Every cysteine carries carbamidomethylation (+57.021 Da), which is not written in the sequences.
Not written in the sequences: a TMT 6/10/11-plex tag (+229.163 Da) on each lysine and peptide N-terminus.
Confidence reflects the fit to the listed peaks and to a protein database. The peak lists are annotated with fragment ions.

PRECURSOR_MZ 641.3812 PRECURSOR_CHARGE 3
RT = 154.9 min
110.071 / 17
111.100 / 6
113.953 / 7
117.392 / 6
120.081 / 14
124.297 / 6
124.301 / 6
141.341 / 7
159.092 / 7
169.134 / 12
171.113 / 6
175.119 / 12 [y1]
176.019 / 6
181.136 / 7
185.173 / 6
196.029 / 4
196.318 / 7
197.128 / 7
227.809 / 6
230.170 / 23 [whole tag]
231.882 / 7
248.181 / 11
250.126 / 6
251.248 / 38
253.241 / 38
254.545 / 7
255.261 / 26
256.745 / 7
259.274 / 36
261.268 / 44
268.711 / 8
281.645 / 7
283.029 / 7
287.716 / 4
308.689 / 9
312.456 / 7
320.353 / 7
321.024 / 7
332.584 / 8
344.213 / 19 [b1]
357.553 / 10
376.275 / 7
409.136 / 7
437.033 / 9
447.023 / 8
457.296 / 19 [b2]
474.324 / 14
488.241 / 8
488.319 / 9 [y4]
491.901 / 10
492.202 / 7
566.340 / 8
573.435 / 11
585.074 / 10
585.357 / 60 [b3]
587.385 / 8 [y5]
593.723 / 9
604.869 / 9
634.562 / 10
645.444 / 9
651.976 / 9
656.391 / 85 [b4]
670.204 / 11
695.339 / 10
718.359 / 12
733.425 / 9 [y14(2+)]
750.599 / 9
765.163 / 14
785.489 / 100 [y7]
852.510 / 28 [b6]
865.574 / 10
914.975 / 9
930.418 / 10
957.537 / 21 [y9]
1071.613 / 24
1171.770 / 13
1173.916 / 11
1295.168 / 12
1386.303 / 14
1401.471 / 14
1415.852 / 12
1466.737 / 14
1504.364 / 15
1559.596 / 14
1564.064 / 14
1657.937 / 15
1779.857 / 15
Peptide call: NLQAPVLGDPTVITVR, almost certain
Modified residues: only the fixed ones
Formula: C83[13C]4H149N22[15N]O25
Monoisotopic mass: 1921.1200 Da
Precursor mass error: +0.9 ppm
Share of listed intensity explained: 32%
Backbone bonds with an ion: 10 of 15
From protein: Protocadherin Fat 4 (MGAL_10B068602, A0A8B6FW24)
Protein positions: 245-260
Precursor neutral mass: 1921.122 Da
Residues the ladder does not order: P5-V6, G8-D9, P10-T11, I13-V15

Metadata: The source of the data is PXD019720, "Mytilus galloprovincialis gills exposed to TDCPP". Derived from Mytilus galloprovincialis. Recorded for this sample: run type: fraction series; material: gills; mixed conditions: control, solvent control (acetone) and TDCPP 10 µg/L at 7 and 28 days; extract: high pH reversed-phase peptide fraction; fraction: fraction 6. Enzyme: trypsin. Analysis was carried out on LTQ Orbitrap Elite.